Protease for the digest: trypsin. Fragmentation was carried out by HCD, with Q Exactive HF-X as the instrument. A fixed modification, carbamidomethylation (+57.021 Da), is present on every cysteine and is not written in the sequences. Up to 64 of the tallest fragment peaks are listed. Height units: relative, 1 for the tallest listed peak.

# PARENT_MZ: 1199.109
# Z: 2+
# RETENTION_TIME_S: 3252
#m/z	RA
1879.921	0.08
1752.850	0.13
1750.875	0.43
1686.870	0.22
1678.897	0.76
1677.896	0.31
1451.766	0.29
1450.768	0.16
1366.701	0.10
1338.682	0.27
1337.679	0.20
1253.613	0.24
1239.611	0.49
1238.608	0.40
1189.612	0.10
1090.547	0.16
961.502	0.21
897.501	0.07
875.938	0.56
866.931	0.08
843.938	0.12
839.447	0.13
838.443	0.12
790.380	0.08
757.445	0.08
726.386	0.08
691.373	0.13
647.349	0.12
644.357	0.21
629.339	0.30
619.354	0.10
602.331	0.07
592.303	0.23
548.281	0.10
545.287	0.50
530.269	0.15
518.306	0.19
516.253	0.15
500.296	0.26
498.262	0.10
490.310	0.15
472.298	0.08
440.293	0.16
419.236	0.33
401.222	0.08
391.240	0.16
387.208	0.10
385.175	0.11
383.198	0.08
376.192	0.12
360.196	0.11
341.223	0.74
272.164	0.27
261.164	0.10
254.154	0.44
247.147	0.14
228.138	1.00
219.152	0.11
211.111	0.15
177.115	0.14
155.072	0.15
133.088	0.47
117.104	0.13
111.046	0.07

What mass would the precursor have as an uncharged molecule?
2396.203 Da. Working: subtract the proton mass 1.00728 from the m/z, then multiply by 2.

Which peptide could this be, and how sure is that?
GTIFVEPGTEIYEGM[Oxidation]IVGQNAR
Confidence: almost certain, 99%

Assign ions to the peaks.
254.154 = b3-H2O, 272.164 = b3, 376.192 = internal FVE, 383.198 = internal VEPG, 385.175 = internal EPGT, 391.240 = a4, 401.222 = b4-H2O, 419.236 = b4, 490.310 = a5, 498.262 = internal PGTEI, 500.296 = b5-H2O, 518.306 = b5, 545.287 = y5, 619.354 = a6, 629.339 = b6-H2O, 644.357 = y6, 647.349 = b6, 757.445 = y7, 790.380 = y14-NH3²⁺, 843.938 = y16-CH4SO²⁺, 866.931 = y16-H2O²⁺, 875.938 = y16²⁺, 897.501 = y9-CH4SO, 961.502 = y9, 1090.547 = y10, 1189.612 = y11-CH4SO, 1253.613 = y11, 1366.701 = y12, 1686.870 = y16-CH4SO, 1750.875 = y16, 1879.921 = y17

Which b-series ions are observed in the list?
b3, b4, b5 and b6.